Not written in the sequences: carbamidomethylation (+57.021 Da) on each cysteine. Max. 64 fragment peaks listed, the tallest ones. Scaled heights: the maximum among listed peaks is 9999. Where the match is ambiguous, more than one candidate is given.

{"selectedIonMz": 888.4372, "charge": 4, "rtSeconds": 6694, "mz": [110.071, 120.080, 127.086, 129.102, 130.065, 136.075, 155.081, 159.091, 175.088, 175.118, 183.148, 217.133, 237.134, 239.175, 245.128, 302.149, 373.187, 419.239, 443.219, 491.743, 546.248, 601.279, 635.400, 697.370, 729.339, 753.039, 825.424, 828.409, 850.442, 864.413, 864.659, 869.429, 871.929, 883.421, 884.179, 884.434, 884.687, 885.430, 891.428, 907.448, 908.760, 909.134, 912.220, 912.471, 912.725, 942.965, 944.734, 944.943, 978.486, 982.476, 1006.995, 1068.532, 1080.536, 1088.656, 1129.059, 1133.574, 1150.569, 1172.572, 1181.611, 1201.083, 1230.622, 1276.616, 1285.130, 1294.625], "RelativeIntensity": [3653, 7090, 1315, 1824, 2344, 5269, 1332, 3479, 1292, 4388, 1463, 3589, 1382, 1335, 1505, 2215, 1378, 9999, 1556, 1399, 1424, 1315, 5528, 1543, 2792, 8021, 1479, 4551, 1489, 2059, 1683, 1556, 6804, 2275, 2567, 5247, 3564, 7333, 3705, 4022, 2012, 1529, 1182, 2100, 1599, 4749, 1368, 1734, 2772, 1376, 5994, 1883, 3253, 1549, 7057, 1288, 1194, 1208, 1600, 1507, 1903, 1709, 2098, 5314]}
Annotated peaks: y1 +R at 175.12 | y3 +PF at 419.24 | y9^2 at 546.25 | y15^2 at 871.93 | y16^2 +A at 907.45 | y17^2 +A at 942.97 | y18^2 +A at 978.49 | y19^2 +G at 1007.00 | y20^2 +F at 1080.54 | y21^2 +P at 1129.06 | y21^3 at 753.04 | y22^2 +S at 1172.57 | y23^2 +G at 1201.08 | y25^2 +PA at 1285.13 | b6 at 601.28 | b7 +Q at 729.34 | b8 +V at 828.41 | b9 +G at 885.43 | b10 +P at 982.48 | b12 +PA at 1150.57 | b14 +GS at 1294.63 | b26^2 at 1230.62 | b14-18 at 1276.62 | precursor-17^4 at 884.18 | int. GP-28 at 127.09 | int. GP at 155.08 | int. PF-28 at 217.13 | int. PF at 245.13 | int. PFG at 302.15 | int. MAGL at 373.19 | immonium F at 120.08 | precursor-17^4+i at 884.43 | precursor-17^4+2i at 884.69
Best match: MPMAGLQVGPPAGSPFGAAAPLRPGMPPTMMDPFR (confidence 90%); alternatively PMMAGLQVGPPAGSPFGAAAPLRPGMPPTMMDPFR (confidence 5%)
The order of two neighbouring residues is in doubt.
Modifications: none
Calculated mass: 3549.7216 Da
Mass error: -0.5 ppm
Intensity explained: 65%
Cleavages seen: 17 of 34
Observed mass: 3549.720 Da

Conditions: The specimen is from Homo sapiens. Experimental condition: strain: Expi293F; material: purified recombinant PBAF complex bound to acetylated nucleosome; treatment: DSS cross-linking with ADP-BeF3. Cleaved with trypsin. Instrument and fragmentation method: Q Exactive, HCD.